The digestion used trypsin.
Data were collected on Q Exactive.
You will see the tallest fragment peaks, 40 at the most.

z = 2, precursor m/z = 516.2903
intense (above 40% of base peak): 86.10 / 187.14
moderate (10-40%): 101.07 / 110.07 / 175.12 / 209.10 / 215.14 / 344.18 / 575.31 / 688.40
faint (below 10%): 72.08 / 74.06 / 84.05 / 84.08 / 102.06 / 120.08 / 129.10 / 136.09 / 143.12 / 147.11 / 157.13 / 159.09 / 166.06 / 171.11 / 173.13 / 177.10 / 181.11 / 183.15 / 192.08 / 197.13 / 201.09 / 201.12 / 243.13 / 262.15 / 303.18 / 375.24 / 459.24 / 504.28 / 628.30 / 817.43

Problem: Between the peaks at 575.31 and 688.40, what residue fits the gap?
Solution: The peaks are 113.09 apart, matching leucine or isoleucine (L/I) with residue mass 113.08.

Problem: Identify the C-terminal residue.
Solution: Arginine, symbol R.

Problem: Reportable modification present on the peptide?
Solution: The answer is no.

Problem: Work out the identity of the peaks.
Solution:
  74.06 a1
  84.05 immonium E-H2O
  86.10 immonium L/I
  102.06 immonium E
  173.13 int(IS-CO)
  175.12 y1
  187.14 a2
  197.13 b2-H2O
  201.09 int(AE)
  201.12 int(IS)
  215.14 b2
  243.13 int(LE)
  262.15 y2
  344.18 b3
  375.24 y3
  504.28 y4
  575.31 y5
  688.40 y6
  817.43 y7

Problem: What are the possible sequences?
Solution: TLEIAEISR (high)